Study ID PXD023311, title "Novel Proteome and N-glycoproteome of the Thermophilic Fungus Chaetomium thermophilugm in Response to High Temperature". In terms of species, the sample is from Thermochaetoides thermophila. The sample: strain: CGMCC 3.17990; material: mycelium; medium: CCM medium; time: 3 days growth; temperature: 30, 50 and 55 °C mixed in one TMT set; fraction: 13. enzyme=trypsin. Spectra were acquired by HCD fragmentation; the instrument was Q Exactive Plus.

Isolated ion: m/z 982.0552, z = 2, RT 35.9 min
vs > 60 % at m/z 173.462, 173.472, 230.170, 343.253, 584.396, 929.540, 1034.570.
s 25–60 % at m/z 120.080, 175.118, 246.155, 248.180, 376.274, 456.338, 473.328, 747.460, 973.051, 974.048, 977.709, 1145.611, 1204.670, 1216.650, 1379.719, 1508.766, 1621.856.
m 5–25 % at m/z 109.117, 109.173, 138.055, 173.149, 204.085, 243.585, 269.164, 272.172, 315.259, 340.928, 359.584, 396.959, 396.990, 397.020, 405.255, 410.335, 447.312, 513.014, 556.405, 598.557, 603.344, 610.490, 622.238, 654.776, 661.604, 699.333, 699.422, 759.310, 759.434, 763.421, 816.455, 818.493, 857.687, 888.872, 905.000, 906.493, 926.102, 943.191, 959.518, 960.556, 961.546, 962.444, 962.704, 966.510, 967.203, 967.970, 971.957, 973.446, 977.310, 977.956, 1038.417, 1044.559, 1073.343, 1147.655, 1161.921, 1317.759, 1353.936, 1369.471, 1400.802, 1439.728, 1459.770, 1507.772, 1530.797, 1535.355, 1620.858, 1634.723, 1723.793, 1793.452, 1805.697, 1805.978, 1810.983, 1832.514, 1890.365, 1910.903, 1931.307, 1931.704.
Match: [TMT6plex]-LLQYATDIGITVAEAR, probability 0.99
Calculated monoisotopic mass: 1962.0989 Da
Explained intensity: 44%
Bonds covered: 12 of 15
Protein match: Uncharacterized protein (CTHT_0004470, G0RXV9)
Residues: 84-99
Precursor neutral mass: 1962.096 Da
Order not fixed by the main ion series: T11-E14
Peak assignments:
m/z 175.118: y1
m/z 230.170: cleaved tag
m/z 246.155: y2
m/z 315.259: a1
m/z 343.253: b1
m/z 456.338: b2
m/z 556.405: a3
m/z 584.396: b3
m/z 747.460: b4
m/z 759.434: y7
m/z 816.455: y8
m/z 818.493: b5
m/z 929.540: y9
m/z 973.051: precursor-H2O^2+
m/z 1034.570: b7
m/z 1044.559: y10
m/z 1145.611: y11
m/z 1147.655: b8
m/z 1204.670: b9
m/z 1216.650: y12
m/z 1317.759: b10
m/z 1379.719: y13
m/z 1400.802: b11-H2O
m/z 1507.772: y14
m/z 1508.766: y14 13C
m/z 1620.858: y15
m/z 1621.856: y15 13C